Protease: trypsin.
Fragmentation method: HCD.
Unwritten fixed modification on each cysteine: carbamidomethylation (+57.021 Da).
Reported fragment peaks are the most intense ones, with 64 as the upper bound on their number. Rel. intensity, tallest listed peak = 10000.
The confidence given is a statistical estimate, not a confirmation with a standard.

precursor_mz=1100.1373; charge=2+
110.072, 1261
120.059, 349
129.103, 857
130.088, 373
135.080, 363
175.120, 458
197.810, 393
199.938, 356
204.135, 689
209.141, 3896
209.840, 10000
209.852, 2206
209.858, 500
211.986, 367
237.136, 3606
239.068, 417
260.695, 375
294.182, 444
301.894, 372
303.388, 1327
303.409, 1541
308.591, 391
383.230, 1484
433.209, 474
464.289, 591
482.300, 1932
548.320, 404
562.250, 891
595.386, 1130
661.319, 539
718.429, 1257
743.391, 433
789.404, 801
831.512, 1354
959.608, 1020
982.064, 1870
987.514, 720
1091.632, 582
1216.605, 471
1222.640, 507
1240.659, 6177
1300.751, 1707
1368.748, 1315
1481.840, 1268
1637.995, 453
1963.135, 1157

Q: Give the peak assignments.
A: 204.14 is y2 | 433.21 is y4 | 562.25 is y5 | 661.32 is y6 | 987.51 is y9 | 1240.66 is y12 | 1368.75 is y13 | 1481.84 is y14 | 1963.14 is y19 | 982.06 is y19^2 | 237.14 is b2 | 548.32 is b5 | 718.43 is b7 | 831.51 is b8 | 959.61 is b9 | 129.10 is y1-H2O | 130.09 is y1-NH3 | 1222.64 is y12-H2O | 209.14 is a2 | 383.23 is int. PTLA | 482.30 is int. PTLAV | 595.39 is int. PTLAVL | 110.07 is imm H

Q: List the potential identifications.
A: HVPTLAVLKPGVVQVVENDGK
Chance of being right: 99%

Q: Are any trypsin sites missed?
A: It has none.